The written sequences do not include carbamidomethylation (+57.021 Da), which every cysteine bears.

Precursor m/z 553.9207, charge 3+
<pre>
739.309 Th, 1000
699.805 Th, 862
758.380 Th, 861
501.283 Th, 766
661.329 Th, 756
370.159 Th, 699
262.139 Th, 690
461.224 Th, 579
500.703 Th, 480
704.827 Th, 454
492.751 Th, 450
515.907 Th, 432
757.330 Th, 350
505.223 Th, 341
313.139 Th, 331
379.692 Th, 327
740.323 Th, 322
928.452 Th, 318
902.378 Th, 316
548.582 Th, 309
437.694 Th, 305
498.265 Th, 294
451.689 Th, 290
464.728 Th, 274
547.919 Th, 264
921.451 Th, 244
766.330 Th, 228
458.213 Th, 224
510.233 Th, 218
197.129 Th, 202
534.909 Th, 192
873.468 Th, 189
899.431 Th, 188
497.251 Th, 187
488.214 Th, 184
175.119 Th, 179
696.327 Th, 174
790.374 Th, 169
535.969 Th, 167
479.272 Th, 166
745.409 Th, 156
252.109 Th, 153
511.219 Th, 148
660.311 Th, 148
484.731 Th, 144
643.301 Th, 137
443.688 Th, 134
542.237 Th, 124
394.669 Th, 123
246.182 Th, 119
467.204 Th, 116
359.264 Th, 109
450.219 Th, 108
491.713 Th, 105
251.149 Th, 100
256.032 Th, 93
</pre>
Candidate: GGHSREDYPQRDDK
Reliability: 90%
Modifications: none; Mass error: +0.3 ppm; Matched intensity: 52%; Protein's organism: Aquifex aeolicus; Neutral mass: 1658.740 Da
Assignments: b3 at 252.109, y2 at 262.139, b7++ at 370.159, y6++ at 379.692, b8++ at 451.689, y7++ at 461.224, internal SRED at 488.214, b9-NH3++ at 491.713, y8-NH3++ at 510.233, y12+++ at 515.907, parent-H2O+++ at 547.919, y5 at 661.329, b12++ at 699.805, y11++ at 704.827, b7 at 739.309, b13++ at 757.330, y6 at 758.380, b8 at 902.378, y7 at 921.451

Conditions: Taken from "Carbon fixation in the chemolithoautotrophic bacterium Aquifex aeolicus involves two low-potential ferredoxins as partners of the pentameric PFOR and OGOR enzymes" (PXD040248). Source organism: Aquifex aeolicus. Sample conditions: strain: VF5; material: cells; medium: SME mineral medium with H2/CO2 and thiosulfate; time: late exponential phase; extract: soluble fraction. Digestion was done with trypsin. Instrument and fragmentation method: Q Exactive, HCD.